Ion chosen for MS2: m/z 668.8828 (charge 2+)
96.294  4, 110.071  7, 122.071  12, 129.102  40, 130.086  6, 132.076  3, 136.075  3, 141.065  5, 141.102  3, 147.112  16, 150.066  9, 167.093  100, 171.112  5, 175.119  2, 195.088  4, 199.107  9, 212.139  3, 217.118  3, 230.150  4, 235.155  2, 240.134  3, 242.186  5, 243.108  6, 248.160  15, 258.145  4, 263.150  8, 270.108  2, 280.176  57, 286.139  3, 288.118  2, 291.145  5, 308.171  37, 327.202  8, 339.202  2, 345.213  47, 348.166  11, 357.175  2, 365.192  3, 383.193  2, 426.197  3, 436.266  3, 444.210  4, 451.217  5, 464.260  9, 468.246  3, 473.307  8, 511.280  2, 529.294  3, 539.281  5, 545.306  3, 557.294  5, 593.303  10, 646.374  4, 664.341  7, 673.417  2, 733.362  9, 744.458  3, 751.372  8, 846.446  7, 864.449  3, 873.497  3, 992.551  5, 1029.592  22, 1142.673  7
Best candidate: H(+57.02)LGVEASLKPTK
Est. probability: 55%
Other candidates: (+57.02)-HLGVEASLKPTK (30%)
These differ only in where the modification sits.
Protein: L-cystine-binding protein TcyJ (tcyJ, P0AEM9) | Protein's organism: Escherichia coli | Neutral mass: 1335.751 Da
Fragment annotation (first sequence): 147.112 -> y(1), 248.160 -> y(2), 345.213 -> y(3), 473.307 -> y(4), 673.417 -> y(6), 744.458 -> y(7), 873.497 -> y(8), 1029.592 -> y(10), 1142.673 -> y(11), 308.171 -> b(2), 365.192 -> b(3), 464.260 -> b(4), 593.303 -> b(5), 664.341 -> b(6), 751.372 -> b(7), 864.449 -> b(8), 992.551 -> b(9), 545.306 -> b(10)(2+), 129.102 -> y(1)-H2O, 130.086 -> y(1)-NH3, 230.150 -> y(2)-H2O, 327.202 -> y(3)-H2O, 733.362 -> b(7)-H2O, 846.446 -> b(8)-H2O, 167.093 -> a(1), 280.176 -> a(2), 436.266 -> a(4), 171.112 -> int LG, 199.107 -> int PT, 242.186 -> int LK, 270.108 -> int EAS-H2O, 286.139 -> int GVE, 288.118 -> int EAS, 357.175 -> int GVEA, 110.071 -> imm H

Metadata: The sample was taken from Escherichia coli. The proteins had been digested by trypsin. The mass spectrometer used was Q Exactive, with HCD as the fragmentation method.